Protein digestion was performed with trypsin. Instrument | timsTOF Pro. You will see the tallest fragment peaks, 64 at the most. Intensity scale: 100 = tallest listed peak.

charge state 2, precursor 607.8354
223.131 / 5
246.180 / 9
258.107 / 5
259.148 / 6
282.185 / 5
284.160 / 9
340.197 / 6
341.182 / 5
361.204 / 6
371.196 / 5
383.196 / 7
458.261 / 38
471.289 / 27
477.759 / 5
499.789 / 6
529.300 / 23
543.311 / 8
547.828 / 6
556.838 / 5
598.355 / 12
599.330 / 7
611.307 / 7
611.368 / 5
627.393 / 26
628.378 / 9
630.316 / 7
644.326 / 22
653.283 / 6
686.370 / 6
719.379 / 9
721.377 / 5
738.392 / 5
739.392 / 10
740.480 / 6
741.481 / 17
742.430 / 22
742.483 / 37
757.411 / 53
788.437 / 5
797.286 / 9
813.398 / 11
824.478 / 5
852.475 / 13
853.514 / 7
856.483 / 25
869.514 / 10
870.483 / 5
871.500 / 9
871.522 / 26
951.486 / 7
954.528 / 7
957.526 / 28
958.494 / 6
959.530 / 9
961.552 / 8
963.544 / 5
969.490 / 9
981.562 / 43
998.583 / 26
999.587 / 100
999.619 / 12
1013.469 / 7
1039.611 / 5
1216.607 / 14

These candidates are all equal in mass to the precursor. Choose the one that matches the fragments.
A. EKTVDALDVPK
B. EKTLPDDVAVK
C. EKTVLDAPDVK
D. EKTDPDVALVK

C. In terms of matched b and y ions, the counts are 6 for A, 5 for B, 11 for C and 5 for D.

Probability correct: 99%
Assignments:
mz,ion
246.180,y2
341.182,b3-H2O
361.204,y3
458.261,b4
529.300,y5
543.311,y10(2+)
599.330,precursor-NH3(2+)
644.326,y6
686.370,b6
739.392,b7-H2O
757.411,b7
856.483,y8
951.486,b9-H2O
957.526,y9
969.490,b9